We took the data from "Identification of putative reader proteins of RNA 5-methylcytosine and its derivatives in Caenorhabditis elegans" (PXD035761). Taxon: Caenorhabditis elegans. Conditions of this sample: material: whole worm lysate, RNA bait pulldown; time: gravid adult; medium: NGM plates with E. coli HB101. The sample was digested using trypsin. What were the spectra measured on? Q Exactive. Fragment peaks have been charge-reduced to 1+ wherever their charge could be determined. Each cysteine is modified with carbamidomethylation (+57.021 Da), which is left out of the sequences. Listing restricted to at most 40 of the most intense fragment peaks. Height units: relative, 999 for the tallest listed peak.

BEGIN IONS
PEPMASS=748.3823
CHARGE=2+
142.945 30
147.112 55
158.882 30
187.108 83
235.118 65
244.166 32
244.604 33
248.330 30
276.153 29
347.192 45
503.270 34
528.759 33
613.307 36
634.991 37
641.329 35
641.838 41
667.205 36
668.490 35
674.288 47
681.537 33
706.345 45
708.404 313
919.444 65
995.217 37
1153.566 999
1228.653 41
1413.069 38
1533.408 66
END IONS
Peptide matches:
  DVKPHNVMIDAEK | 99%
Modifications: none
Chemical formula: C64H106N18O21S
Monoisotopic mass: 1494.7501 Da
Precursor error: -0.0 ppm
Intensity explained: 61%
Cleavages seen: 8 of 12
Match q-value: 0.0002
Protein: Casein kinase II subunit alpha (kin-3, P18334)
Observed mass: 1494.750 Da
Stretches of unproven order: D1-V2, N6-V7, M8-D10
Peaks accounted for: 147.11 is y1; 187.11 is a2; 235.12 is int PH; 276.15 is y2; 347.19 is y3; 528.76 is y9++; 641.33 is y11++; 706.35 is y6; 919.44 is y8; 1153.57 is y10